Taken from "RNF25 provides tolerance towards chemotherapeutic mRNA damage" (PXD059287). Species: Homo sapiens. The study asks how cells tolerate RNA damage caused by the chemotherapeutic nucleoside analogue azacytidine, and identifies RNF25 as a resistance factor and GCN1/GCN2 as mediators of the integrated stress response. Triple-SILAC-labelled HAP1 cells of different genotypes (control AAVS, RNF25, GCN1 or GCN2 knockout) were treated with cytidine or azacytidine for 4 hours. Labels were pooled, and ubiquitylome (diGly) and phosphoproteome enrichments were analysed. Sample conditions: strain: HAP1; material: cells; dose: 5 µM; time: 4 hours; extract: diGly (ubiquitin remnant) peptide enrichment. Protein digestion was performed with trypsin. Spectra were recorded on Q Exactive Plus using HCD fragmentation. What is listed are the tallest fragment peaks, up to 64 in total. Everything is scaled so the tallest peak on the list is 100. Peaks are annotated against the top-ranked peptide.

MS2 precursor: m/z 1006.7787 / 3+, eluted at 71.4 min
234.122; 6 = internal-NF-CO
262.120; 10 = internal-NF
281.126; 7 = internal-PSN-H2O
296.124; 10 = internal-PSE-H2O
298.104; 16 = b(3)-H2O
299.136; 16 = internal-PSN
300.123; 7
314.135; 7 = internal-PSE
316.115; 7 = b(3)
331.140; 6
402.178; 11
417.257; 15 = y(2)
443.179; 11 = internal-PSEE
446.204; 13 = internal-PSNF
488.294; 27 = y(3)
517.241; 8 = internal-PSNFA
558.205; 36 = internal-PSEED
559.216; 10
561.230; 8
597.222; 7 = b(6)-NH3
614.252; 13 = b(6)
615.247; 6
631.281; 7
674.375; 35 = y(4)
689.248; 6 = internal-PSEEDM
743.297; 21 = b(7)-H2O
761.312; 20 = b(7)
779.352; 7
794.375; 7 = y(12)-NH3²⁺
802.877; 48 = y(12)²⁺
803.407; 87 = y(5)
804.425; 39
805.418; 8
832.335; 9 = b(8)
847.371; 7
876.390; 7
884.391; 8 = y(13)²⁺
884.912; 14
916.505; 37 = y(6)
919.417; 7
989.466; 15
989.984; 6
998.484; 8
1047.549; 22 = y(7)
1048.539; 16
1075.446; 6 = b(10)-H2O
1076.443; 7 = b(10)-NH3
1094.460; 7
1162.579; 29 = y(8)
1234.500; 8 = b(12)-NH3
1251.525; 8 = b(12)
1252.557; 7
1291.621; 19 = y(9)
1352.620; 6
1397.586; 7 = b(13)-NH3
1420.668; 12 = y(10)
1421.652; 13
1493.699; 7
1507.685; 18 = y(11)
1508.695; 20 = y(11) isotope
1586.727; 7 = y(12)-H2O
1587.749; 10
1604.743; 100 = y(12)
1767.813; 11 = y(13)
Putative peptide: EADPSNFANFSAYPSEEDMIEWAK[GG]R
Probability correct: 0.99
PTMs: a diglycine remnant of ubiquitin on K24
Theoretical neutral mass: 3017.3138 Da
Precursor mass error: +0.2 ppm
Backbone bonds with an ion: 16 of 24
Protein: Epidermal growth factor receptor substrate 15 (EPS15, P42566)
Neutral mass: 3017.314 Da
Stretches of unproven order: E1-D3, P4-N6, N9-A12, K24-R25